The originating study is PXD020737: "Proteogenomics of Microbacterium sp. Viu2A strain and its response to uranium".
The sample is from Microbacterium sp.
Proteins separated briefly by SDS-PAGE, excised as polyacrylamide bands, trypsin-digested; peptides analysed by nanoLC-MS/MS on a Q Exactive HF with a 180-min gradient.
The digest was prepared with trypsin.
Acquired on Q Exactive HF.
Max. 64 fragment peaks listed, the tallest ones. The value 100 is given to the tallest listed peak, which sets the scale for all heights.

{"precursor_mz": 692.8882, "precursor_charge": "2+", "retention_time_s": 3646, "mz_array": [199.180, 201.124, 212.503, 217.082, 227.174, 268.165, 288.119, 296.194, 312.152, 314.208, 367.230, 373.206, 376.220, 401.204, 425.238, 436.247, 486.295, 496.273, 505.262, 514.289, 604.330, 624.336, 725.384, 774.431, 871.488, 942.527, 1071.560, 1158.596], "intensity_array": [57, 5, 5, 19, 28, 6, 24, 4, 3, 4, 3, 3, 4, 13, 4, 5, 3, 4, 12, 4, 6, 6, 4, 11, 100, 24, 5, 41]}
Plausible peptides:
* LLSEAPGLVEQTK (99%)
Calculated monoisotopic mass: 1383.7609 Da
Cleavages seen: 8 of 12
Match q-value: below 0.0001
Neutral mass: 1383.762 Da
Ion assignments:
199.180 → a2
201.124 → internal-LS
217.082 → internal-SE
227.174 → b2
268.165 → internal-PGL
288.119 → internal-SEA
296.194 → b3-H2O
314.208 → b3
376.220 → y3
401.204 → internal-LSEA
425.238 → b4-H2O
436.247 → y8 2+
486.295 → a5
496.273 → b5-H2O
505.262 → y4
514.289 → b5
604.330 → y5
624.336 → internal-PGLVEQ
774.431 → y7
871.488 → y8
942.527 → y9
1071.560 → y10
1158.596 → y11